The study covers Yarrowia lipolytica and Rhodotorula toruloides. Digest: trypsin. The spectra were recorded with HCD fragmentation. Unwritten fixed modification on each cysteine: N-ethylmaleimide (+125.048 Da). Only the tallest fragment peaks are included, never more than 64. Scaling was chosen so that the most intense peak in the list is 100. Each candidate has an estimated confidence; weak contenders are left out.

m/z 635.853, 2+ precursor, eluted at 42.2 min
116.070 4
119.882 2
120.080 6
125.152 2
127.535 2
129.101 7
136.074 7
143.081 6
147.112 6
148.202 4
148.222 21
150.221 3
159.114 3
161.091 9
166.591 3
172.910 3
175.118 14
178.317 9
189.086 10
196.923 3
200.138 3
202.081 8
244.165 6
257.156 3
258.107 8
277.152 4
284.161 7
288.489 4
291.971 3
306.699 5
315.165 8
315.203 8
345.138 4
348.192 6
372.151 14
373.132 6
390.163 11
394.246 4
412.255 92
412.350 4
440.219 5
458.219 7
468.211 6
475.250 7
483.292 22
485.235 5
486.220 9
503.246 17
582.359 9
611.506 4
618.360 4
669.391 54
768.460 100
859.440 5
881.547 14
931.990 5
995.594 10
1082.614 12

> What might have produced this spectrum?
{"STSNIVSVAPPAK": "very strong"}

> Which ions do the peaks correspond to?
y1 at 147.112, y3 at 315.203, y4 at 412.255, y5 at 483.292, y6 at 582.359, y7 at 669.391, y8 at 768.460, y9 at 881.547, y10 at 995.594, y11 at 1082.614, b2 at 189.086, b4 at 390.163, b5 at 503.246, b9 at 859.440, y1-H2O at 129.101, y2-H2O at 200.138, y4-H2O at 394.246, b3-H2O at 258.107, b4-H2O at 372.151, b4-NH3 at 373.132, b5-H2O at 485.235, b5-NH3 at 486.220, a2 at 161.091, a5 at 475.250, internal SN at 202.081, internal SNI at 315.165

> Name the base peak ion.
m/z 768.460 = y8; the last 8 residues (VSVAPPAK), charge 1+.